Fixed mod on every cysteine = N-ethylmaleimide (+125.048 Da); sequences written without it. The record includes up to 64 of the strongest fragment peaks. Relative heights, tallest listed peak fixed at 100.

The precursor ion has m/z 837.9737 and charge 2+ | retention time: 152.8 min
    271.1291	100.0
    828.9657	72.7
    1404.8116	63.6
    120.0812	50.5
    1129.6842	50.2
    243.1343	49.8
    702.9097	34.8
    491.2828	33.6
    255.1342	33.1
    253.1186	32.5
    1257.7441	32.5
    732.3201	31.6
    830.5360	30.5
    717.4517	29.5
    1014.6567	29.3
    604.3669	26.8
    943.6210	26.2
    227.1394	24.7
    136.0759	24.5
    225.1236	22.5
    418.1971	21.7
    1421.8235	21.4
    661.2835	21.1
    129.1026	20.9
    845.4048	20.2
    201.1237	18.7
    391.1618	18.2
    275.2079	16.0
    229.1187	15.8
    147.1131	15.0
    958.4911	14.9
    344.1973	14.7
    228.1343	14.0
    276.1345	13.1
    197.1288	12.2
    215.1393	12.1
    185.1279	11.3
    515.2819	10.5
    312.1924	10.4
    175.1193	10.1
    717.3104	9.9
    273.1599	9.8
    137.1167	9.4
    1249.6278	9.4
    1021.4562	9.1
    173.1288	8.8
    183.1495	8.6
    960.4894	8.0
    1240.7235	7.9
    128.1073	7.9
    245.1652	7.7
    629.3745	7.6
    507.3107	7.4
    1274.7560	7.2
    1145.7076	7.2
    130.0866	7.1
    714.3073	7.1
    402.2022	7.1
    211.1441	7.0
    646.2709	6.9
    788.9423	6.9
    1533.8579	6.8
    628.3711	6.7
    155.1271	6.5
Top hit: [Acetyl]-VEFQDALLLLSEKK 85%
Modifications: acetylation on the N-terminus; Elemental formula: C77H127N17O24; Calculated monoisotopic mass: 1673.9240 Da; Error: +5.3 ppm; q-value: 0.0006; Organism: Drosophila melanogaster; Measured neutral mass: 1673.933 Da; Order not shown by the fragments: S11-E12
Peak annotations:
mz,ion
147.1131,y1
275.2079,y2
491.2828,y4
604.3669,y5
717.4517,y6
830.5360,y7
943.6210,y8
1014.6567,y9
1129.6842,y10
1257.7441,y11
629.3745,y11++
1404.8116,y12
702.9097,y12++
1533.8579,y13
271.1291,b2
418.1971,b3
661.2835,b5
732.3201,b6
845.4048,b7
958.4911,b8
129.1026,y1-H2O
130.0866,y1-NH3
1240.7235,y11-NH3
253.1186,b2-H2O
714.3073,b6-H2O
243.1343,a2
828.9657,prec-H2O++
173.1288,internal LS-CO
185.1279,internal AL
201.1237,internal LS
276.1345,internal FQ
391.1618,internal FQD
120.0812,F immonium

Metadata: Origin (species): Drosophila melanogaster. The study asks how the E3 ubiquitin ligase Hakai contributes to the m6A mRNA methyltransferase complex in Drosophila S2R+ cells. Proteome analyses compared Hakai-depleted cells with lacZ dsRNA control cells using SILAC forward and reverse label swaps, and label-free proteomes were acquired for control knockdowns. Experimental condition: strain: S2R+; material: cells; silac mix: Hakai knockdown (heavy) vs lacZ control knockdown (light), forward. Cleavage enzyme: trypsin. The spectra come from Q Exactive Plus, and fragmentation was by HCD.